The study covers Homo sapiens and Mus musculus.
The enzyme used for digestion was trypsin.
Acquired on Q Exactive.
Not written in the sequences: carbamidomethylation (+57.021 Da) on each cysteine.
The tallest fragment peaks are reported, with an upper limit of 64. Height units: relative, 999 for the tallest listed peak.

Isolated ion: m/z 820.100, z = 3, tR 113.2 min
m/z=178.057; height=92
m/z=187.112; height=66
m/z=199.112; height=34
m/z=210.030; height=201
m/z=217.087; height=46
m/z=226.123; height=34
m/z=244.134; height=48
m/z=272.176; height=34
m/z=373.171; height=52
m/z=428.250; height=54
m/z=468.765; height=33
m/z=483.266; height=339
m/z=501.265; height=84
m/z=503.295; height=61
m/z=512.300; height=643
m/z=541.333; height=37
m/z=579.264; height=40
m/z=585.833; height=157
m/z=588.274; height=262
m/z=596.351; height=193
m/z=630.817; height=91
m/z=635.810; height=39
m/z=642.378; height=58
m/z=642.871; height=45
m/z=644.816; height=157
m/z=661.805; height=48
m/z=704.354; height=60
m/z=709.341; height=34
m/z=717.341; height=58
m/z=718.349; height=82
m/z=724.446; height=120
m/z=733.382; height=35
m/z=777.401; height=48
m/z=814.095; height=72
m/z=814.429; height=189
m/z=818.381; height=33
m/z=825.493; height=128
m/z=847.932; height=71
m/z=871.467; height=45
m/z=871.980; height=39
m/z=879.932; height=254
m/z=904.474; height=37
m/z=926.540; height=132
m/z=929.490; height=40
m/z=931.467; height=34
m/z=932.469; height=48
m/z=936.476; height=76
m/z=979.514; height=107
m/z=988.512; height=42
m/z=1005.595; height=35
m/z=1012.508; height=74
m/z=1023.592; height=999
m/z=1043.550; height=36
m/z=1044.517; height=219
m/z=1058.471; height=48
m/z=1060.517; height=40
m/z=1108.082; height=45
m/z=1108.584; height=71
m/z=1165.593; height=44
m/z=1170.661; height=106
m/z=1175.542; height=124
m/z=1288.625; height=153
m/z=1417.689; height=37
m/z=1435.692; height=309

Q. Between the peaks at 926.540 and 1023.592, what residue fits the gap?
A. The separation is 97.052, consistent with proline (P) at residue mass 97.053.

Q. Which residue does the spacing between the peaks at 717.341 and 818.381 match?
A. The gap is 101.040, which matches threonine (T), residue mass 101.048.

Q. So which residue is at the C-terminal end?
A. R, that is, arginine.

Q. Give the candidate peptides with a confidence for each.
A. KDEKTDTLEDLFPTTKIPNPR 99%

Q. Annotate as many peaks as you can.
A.
373.171	b3
428.250	PTTK internal
483.266	y4
501.265	b4
503.295	y9-H2O^2+
512.300	y9^2+
541.333	PTTKI internal
579.264	b10-H2O^2+
585.833	y10^2+
588.274	b10^2+
596.351	y5
635.810	b11-H2O^2+
642.378	y11^2+
644.816	b11^2+
709.341	b12-H2O^2+
717.341	b6
718.349	b12^2+
724.446	y6
777.401	y20^3+
814.095	precursor-H2O^3+
814.429	precursor-NH3^3+
818.381	b7
825.493	y7
926.540	y8
931.467	b8
979.514	y17^2+
988.512	b17^2+
1023.592	y9
1060.517	b9
1108.082	y19^2+
1108.584	y19^2+ iso1
1165.593	y20^2+
1170.661	y10
1175.542	b10
1288.625	b11
1417.689	b12-H2O
1435.692	b12